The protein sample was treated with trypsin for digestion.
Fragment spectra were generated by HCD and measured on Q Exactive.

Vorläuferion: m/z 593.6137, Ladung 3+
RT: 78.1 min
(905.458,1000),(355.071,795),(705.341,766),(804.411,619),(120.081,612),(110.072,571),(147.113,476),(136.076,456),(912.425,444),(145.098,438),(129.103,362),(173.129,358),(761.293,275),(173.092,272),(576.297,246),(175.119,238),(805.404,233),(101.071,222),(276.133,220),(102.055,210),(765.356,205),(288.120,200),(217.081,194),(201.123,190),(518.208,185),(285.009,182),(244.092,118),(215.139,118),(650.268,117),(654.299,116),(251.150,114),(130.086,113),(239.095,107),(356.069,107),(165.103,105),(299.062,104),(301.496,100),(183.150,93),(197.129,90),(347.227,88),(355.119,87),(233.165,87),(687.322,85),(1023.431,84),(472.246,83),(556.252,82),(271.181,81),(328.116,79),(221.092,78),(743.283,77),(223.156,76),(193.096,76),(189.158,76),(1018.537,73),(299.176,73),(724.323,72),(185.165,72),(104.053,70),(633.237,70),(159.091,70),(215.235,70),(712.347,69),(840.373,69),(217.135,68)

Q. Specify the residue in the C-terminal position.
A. K = lysine.

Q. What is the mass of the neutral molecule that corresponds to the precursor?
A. 1777.819 Da; that is (m/z − 1.00728) times 3.

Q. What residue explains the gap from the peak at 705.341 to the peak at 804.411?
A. Observed difference: 99.070. Matching residue: valine (V). Residue mass: 99.068.

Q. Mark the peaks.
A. 147.113 [y1] | 347.227 [y3] | 576.297 [y5] | 705.341 [y6] | 804.411 [y7] | 905.458 [y8] | 1018.537 [y9] | 173.092 [b2] | 288.120 [b3] | 518.208 [b5] | 633.237 [b6] | 761.293 [b7] | 129.103 [y1-H2O] | 130.086 [y1-NH3] | 687.322 [y6-H2O] | 743.283 [b7-H2O] | 145.098 [a2] | 101.071 [Imm-Q] | 102.055 [Imm-E]

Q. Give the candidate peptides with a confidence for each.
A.
1) TADTEDQITVENDSIK (0.99)

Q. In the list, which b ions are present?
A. b2, b3, b5, b6 and b7.

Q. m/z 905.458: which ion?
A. Ion: y8. m/z: 905.458. Corresponds to the last 8 residues (TVENDSIK), charge 1+.

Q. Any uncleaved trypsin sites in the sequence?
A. Missed sites: 0.